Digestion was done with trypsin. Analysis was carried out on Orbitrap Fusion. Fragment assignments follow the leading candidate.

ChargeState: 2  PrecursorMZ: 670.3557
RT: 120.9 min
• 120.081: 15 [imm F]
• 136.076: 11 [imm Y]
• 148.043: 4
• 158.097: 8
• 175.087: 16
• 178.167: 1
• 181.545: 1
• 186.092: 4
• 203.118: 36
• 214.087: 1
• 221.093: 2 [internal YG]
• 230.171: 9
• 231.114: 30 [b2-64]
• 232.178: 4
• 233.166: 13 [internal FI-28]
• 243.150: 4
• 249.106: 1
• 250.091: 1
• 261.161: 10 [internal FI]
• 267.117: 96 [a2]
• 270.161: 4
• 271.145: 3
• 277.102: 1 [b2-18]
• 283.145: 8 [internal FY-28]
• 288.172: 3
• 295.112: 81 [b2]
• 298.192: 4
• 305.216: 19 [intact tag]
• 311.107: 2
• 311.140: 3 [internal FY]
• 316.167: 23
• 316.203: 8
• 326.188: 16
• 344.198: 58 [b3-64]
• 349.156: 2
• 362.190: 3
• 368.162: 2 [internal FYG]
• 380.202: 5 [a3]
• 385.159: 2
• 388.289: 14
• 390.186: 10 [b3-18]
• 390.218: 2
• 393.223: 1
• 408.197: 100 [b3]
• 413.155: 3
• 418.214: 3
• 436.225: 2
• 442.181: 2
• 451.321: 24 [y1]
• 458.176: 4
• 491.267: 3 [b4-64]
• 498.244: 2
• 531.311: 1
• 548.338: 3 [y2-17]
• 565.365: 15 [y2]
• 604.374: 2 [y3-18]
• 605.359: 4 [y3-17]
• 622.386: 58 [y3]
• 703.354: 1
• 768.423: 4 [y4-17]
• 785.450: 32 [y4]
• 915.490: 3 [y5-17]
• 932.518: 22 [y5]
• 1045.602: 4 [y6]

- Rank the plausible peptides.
  M[+15.9949]FIFYGNK[+304.2071] [99%]